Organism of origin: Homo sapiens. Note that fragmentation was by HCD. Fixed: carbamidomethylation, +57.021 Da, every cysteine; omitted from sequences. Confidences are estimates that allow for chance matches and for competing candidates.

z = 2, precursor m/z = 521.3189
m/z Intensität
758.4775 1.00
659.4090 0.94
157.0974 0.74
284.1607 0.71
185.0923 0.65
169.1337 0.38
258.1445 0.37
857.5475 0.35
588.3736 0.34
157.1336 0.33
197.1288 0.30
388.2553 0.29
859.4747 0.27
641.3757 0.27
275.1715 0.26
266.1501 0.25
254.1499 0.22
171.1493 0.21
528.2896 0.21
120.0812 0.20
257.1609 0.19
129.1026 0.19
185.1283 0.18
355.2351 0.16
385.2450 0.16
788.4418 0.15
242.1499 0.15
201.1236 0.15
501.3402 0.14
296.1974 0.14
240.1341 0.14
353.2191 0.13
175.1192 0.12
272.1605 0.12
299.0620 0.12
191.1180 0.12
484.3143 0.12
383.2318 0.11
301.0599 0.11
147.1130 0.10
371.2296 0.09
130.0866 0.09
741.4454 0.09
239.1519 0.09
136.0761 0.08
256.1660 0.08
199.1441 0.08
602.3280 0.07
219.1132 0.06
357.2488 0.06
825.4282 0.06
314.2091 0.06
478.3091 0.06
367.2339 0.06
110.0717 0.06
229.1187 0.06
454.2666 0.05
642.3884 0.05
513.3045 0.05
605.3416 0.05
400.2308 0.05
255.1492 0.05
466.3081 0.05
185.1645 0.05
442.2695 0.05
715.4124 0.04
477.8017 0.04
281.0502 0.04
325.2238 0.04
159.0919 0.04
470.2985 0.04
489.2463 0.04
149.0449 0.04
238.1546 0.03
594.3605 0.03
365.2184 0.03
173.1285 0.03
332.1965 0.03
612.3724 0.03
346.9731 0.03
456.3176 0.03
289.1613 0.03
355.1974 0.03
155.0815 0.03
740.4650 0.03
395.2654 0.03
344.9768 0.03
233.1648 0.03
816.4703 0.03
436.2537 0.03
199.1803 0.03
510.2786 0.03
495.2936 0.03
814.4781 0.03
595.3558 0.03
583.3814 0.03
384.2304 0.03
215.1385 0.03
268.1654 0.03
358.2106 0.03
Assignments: y1 at 147.1130, y2 at 275.1715, y3 at 388.2553, y4 at 501.3402, y5 at 588.3736, y6 at 659.4090, y7 at 758.4775, y8 at 857.5475, y9++ at 477.8017, b2 at 185.0923, b3 at 284.1607, b4 at 383.2318, b5 at 454.2666, y1-H2O at 129.1026, y1-NH3 at 130.0866, y2-H2O at 257.1609, y2-NH3 at 258.1445, y3-NH3 at 371.2296, y4-NH3 at 484.3143, y6-NH3 at 642.3884, y7-H2O at 740.4650, y7-NH3 at 741.4454, b3-H2O at 266.1501, b4-H2O at 365.2184, b5-H2O at 436.2537, a2 at 157.0974, a3 at 256.1660, a4 at 355.2351, PV-CO internal at 169.1337, VV-CO internal at 171.1493, SL-CO internal at 173.1285, PV internal at 197.1288, VV internal at 199.1441, SL internal at 201.1236, LQ internal at 242.1499, ASL-H2O internal at 254.1499, ASL internal at 272.1605, PVV internal at 296.1974, SLL internal at 314.2091, PVVA internal at 367.2339, ASLL internal at 385.2450, SLLQ internal at 442.2695
Hits:
1) SPVVASLLQK: firm, 99%
Theoretical neutral mass: 1040.6230 Da
Explained intensity: 70%
Measured neutral mass: 1040.623 Da
Order taken from the database: none